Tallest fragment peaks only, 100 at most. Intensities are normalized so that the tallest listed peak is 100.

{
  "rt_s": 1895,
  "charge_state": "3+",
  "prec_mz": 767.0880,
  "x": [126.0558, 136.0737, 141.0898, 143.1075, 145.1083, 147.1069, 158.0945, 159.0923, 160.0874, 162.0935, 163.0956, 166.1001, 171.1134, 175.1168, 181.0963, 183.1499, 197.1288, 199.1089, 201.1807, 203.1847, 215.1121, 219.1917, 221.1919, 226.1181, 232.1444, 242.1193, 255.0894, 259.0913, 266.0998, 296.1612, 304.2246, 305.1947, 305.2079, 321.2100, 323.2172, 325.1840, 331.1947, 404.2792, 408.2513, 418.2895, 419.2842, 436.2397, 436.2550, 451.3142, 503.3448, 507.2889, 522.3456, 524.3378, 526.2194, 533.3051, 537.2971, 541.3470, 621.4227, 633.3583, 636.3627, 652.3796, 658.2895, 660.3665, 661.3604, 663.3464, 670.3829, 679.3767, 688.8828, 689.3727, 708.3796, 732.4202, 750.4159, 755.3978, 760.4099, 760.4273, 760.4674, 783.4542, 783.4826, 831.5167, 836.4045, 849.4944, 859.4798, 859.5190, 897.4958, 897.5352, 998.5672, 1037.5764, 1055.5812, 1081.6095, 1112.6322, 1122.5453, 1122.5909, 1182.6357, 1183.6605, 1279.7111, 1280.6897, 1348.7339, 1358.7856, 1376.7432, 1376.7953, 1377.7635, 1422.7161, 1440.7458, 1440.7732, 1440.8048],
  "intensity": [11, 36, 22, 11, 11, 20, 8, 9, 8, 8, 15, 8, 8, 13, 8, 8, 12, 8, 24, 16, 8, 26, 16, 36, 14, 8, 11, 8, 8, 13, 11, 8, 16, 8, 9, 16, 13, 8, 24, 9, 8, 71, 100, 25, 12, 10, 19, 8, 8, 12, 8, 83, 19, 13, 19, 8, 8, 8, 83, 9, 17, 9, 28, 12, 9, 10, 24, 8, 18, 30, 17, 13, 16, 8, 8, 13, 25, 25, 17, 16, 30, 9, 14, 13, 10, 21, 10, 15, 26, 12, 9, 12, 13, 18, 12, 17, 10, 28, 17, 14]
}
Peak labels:
436.2550  b1+
541.3470  y5+
661.3604  b3+
998.5672  y9+
760.4273  b4+
1440.7458  y13+
408.2513  a1+
1376.7432  y13-CH4SO+
670.3829  y6+
783.4826  y7+
325.1840  internal PQV
232.1444  y2+
296.1612  internal PPT
633.3583  a3+
175.1168  y1+
533.3051  b2+
1422.7161  y13-H2O+
663.3464  y12-H2O++
215.1121  y2-NH3+
652.3796  y6-H2O+
658.2895  internal PPTM(ox)TN
158.0945  y1-NH3+
Best hit: (itraq8)-MPQVVPPTM(ox)TNLEPIVGR
Est. probability: 90%
Runners-up: none
Molecular formula: C94[13C]7H171N26[15N]O29S2 | Intensity explained: 33% | Cleavages seen: 11 of 17 | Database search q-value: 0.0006 | From protein: Large ribosomal subunit protein uL1 (rpl1, A0A097QTR0) | Position in protein: 131-148

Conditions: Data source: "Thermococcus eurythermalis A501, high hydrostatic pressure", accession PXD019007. The sample analysed here came from Thermococcus eurythermalis. Recorded for this sample: strain: A501; material: cells; medium: Thermococcales rich medium; genome: CP008887-CP008888. The protease used was trypsin. Tandem mass spectra were obtained on TripleTOF 5600.